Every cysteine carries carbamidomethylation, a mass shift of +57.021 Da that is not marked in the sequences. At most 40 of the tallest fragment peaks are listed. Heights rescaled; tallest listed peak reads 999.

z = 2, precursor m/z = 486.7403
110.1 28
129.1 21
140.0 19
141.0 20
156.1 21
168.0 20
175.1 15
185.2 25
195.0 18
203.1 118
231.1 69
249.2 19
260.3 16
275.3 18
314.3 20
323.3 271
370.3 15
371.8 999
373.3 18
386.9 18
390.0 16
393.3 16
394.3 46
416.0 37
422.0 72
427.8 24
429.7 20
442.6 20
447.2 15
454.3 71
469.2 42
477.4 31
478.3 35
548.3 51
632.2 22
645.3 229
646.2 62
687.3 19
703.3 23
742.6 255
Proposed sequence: TEPPASTNR
P(correct): 99%
Alternatives: nothing close
Modifications: none
Calculated monoisotopic mass: 971.4672 Da
Error: -1.2 ppm
Share of listed intensity explained: 73%
Protein: Fibronectin type-III domain-containing protein 3A (FNDC3A, Q9Y2H6)
Protein positions: 1148-1156
Neutral mass: 971.466 Da
Order not shown by the fragments: T1-E2, S6-R9
Fragment matches:
110.1 28 none
129.1 21 none
140.0 19 none
141.0 20 none
156.1 21 none
168.0 20 none
175.1 15 none
185.2 25 none
195.0 18 none
203.1 118 a2
231.1 69 b2
249.2 19 none
260.3 16 none
275.3 18 none
314.3 20 none
323.3 271 y6++
370.3 15 none
371.8 999 y7++
373.3 18 none
386.9 18 none
390.0 16 none
393.3 16 none
394.3 46 none
416.0 37 none
422.0 72 none
427.8 24 none
429.7 20 none
442.6 20 none
447.2 15 none
454.3 71 none
469.2 42 none
477.4 31 y4
478.3 35 none
548.3 51 y5
632.2 22 none
645.3 229 y6
646.2 62 y6 M+1
687.3 19 none
703.3 23 none
742.6 255 y7

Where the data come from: Species listed for the study: Homo sapiens and Human coronavirus OC43. Native immunoprecipitation of endogenously tagged proteins from HEK293 cells, on-bead tryptic digestion; reverse-phase nanoLC (EasyNano 1200) coupled to Orbitrap Fusion Lumos. Conditions of this sample: strain: HEK293; material: cells. The sample was digested using trypsin. Fragmentation was carried out by HCD, with Orbitrap Fusion Lumos as the instrument. Low-resolution MS/MS; allow 0.5 m/z on fragment masses.